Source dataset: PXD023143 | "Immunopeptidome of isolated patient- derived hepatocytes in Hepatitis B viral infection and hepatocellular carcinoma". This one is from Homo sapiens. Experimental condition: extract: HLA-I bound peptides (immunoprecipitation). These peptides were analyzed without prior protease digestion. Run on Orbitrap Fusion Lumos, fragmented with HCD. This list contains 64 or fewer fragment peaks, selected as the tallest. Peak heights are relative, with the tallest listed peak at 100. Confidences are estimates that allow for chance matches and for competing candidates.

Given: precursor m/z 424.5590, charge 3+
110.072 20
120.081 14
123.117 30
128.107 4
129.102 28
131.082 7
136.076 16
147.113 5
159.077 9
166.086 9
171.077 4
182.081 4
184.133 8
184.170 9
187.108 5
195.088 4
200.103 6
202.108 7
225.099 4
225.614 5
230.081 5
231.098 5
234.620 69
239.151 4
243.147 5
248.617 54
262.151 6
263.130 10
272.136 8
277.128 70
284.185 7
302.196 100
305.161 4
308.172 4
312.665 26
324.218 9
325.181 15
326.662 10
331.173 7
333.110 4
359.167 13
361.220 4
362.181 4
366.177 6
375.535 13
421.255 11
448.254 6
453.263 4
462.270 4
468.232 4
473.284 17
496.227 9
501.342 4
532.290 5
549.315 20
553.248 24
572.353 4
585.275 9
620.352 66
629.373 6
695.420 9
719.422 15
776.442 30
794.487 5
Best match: RDSHGVAQVRF
Probability: 0.99
Mods: none
Elemental formula: C54H86N20O16
Matched intensity: 45%
Backbone bonds with an ion: 8 of 10
Taxon: Homo sapiens
Stretches of unproven order: R1-D2, V9-R10
Annotated peaks:
- immonium H, 110.072
- immonium F, 120.081
- y1, 166.086
- internal HG, 195.088
- internal AQ, 200.103
- internal SH, 225.099
- b4^2, 248.617
- b2, 272.136
- b5^2, 277.128
- y2-NH3, 305.161
- b6^2, 326.662
- a3, 331.173
- b3, 359.167
- b7^2, 362.181
- y3, 421.255
- a4, 468.232
- b4, 496.227
- y4-NH3, 532.290
- y4, 549.315
- b5, 553.248
- y5, 620.352
- y6, 719.422
- y7, 776.442